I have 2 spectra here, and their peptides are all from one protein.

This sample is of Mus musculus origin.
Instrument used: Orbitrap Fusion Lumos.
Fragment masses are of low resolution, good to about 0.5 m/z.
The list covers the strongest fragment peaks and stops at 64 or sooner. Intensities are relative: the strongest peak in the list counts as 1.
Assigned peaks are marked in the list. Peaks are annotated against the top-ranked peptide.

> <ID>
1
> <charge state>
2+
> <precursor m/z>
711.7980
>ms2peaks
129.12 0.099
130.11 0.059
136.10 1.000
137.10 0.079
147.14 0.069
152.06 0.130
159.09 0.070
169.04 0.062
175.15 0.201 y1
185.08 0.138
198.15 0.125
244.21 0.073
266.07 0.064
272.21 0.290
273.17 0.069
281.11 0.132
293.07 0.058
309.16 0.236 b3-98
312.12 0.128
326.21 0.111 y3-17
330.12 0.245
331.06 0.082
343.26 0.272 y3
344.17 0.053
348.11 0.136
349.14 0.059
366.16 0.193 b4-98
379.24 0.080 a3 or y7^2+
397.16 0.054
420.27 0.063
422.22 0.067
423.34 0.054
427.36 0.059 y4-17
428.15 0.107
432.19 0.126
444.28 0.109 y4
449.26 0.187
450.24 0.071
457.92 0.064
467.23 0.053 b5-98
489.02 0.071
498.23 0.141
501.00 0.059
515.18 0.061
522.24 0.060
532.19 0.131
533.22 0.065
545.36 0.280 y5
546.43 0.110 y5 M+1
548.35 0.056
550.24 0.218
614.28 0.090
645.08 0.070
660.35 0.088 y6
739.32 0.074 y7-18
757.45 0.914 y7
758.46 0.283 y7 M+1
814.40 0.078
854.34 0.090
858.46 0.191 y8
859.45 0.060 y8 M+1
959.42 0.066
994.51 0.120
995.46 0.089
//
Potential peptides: {"[-17.0265]-QS[+79.9663]QGTTPDTTPAR": "98%"}

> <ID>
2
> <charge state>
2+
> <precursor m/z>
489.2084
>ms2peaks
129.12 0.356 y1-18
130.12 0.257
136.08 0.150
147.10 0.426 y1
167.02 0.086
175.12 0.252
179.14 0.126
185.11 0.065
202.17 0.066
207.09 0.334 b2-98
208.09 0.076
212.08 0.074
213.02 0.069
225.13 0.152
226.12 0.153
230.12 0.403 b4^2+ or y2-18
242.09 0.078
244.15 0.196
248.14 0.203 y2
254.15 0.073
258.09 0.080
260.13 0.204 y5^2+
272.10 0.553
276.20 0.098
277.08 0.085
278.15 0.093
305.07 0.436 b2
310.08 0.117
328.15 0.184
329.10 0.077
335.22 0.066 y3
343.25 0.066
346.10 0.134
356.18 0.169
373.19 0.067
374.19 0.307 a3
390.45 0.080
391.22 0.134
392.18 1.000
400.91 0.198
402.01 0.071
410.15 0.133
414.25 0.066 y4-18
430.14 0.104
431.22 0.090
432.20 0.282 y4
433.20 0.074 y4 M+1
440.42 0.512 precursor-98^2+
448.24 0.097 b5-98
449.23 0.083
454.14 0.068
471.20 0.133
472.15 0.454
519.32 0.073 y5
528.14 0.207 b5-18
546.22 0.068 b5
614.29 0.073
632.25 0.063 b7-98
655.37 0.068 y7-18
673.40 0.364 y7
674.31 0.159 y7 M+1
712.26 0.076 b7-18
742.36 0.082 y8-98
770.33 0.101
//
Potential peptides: {"HS[+79.9663]PGSPSTK": "95%"}

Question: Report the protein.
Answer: Ankyrin-2 (Ank2, Q8C8R3).